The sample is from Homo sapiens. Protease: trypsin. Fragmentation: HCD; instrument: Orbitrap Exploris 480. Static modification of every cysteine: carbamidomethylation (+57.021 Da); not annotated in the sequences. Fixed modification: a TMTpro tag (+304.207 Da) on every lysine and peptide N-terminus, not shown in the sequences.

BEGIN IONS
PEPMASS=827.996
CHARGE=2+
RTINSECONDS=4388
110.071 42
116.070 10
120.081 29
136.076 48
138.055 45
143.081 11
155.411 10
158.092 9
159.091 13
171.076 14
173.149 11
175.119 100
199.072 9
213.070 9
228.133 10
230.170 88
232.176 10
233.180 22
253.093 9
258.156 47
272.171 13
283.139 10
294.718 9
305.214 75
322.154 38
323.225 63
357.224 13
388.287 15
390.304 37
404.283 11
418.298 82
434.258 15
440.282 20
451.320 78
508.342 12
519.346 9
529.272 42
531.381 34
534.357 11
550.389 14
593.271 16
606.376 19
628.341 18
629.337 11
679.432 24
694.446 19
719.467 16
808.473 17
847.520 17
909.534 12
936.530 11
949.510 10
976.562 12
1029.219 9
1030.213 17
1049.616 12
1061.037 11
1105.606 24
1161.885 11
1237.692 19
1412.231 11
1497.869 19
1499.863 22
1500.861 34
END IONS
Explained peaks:
- 305.214: intact tag
- 390.304: a1
- 418.298: b1
- 451.320: y1
- 519.346: b2
- 550.389: y2
- 606.376: b3
- 679.432: y3
- 719.467: b4
- 808.473: y4
- 847.520: b5
- 936.530: y5
- 976.562: b6
- 1049.616: y6
- 1105.606: b7
- 1237.692: y8
ID: ITSLQEEVK (confidence 99%)
Monoisotopic mass: 1653.9798 Da | Share of listed intensity explained: 30% | Protein: Rho-associated protein kinase 1 (ROCK1, Q13464) | Residues: 631-639 | Precursor neutral mass: 1653.977 Da | Order taken from the database: none